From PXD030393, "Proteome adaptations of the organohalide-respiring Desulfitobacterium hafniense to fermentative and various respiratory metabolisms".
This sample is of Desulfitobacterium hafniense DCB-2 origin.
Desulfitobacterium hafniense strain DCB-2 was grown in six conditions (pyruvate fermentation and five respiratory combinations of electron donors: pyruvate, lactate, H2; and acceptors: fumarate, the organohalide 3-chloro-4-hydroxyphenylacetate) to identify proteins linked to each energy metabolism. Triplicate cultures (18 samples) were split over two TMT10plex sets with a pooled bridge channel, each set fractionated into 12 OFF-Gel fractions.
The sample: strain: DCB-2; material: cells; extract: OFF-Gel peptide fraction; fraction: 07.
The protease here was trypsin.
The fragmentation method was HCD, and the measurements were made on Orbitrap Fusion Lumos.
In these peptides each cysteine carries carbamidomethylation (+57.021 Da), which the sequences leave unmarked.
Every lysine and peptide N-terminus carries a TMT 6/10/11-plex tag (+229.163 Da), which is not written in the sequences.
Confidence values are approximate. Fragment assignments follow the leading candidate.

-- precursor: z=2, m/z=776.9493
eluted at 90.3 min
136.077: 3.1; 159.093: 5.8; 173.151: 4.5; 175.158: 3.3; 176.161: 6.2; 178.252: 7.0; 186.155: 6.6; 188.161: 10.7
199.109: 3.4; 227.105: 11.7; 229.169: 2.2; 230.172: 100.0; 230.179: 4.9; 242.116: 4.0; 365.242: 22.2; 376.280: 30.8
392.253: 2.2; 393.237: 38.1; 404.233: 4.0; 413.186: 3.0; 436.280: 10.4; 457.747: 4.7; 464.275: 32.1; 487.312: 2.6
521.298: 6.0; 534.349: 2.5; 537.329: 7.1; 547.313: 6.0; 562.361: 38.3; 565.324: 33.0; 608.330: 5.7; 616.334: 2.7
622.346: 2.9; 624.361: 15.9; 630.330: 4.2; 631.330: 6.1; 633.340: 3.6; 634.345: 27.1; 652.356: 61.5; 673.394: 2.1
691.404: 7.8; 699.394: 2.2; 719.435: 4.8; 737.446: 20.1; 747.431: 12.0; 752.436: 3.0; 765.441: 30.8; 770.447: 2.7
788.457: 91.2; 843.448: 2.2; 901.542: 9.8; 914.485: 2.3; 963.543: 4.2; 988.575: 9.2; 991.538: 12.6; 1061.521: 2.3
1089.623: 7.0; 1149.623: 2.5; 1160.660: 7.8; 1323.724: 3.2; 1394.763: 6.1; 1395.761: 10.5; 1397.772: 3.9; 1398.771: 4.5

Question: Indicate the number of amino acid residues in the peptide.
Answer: Number of residues: 9.

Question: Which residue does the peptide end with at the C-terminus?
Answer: Lysine (K).

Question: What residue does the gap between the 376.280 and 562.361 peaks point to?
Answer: The step is 186.081; tryptophan (W) has residue mass 186.079 and matches it.

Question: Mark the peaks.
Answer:
imm(Y)	136.077
imm(W)	159.093
internal-PE-CO	199.109
internal-PE	227.105
intact tag	230.172
a1	365.242
y1	376.280
b1	393.237
internal-PEW	413.186
a2	436.280
b2	464.275
a3	537.329
b3-H2O	547.313
y2	562.361
b3	565.324
a4	624.361
b4-H2O	634.345
b4	652.356
y3-H2O	673.394
y3	691.404
a5	737.446
b5-H2O	747.431
b5	765.441
y4-H2O	770.447
y4	788.457
y5	901.542
a7	963.543
y6	988.575
b7	991.538
y7	1089.623
y8	1160.660

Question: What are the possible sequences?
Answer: YATSLPEWK (very strong, 99%)

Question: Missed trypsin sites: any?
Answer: Count: 0.

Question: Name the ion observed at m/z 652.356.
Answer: Peak m/z 652.356 -> b4: the first 4 residues (YATS), charge 1+.

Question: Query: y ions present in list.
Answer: y1, y2, y3, y4, y5, y6, y7 and y8.

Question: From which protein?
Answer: Probable membrane transporter protein (Dhaf_0238, B8G0N7), residues 90 to 98.